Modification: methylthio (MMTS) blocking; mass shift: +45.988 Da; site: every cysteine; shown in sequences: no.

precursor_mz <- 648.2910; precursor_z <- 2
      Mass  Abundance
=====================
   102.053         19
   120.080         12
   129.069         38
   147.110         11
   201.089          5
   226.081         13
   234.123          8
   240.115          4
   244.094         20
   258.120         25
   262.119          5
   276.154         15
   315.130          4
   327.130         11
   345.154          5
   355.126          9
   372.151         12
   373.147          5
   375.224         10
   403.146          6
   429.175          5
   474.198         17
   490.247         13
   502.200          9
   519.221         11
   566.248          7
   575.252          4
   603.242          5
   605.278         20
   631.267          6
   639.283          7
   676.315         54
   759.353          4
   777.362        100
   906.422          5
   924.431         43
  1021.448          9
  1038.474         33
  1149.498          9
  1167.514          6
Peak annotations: 102.053 is E immonium, 120.080 is F immonium, 226.081 is int(EN-H2O), 234.123 is int(NF-CO), 244.094 is int(EN), 262.119 is int(NF), 276.154 is y2, 315.130 is int(AEN), 355.126 is b4-NH3, 372.151 is b4, 375.224 is y3, 403.146 is int(TADD), 490.247 is y4, 519.221 is b5, 575.252 is y10-H2O²⁺, 603.242 is b6-NH3, 605.278 is y5, 639.283 is p-H2O²⁺, 676.315 is y6, 759.353 is y7-H2O, 777.362 is y7, 906.422 is y8-H2O, 924.431 is y8, 1021.448 is y9-NH3, 1038.474 is y9, 1149.498 is y10-H2O, 1167.514 is y10
Best hit: GAENFTADDVQ(+0.98)K (high)
Modified residues: deamidation on Q11; Elemental formula: C54H82N14O23; Monoisotopic mass: 1294.5677 Da; Precursor mass error: -0.2 ppm; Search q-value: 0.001; Protein: GLOBIN domain-containing protein (HPBE_LOCUS208, A0A183F277); Residues: 45-56; Protein's organism: Heligmosomoides polygyrus; Observed mass: 1294.567 Da; Order taken from the database: G1-A2, Q11-K12

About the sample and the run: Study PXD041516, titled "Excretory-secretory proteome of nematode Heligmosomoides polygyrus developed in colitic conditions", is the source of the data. The sample was sourced from Heligmosomoides polygyrus bakeri. Recorded for this sample: material: excretory-secretory products; time: L4 stage (6 days post infection). Proteolysis: trypsin. Acquisition was done on LTQ Orbitrap Elite.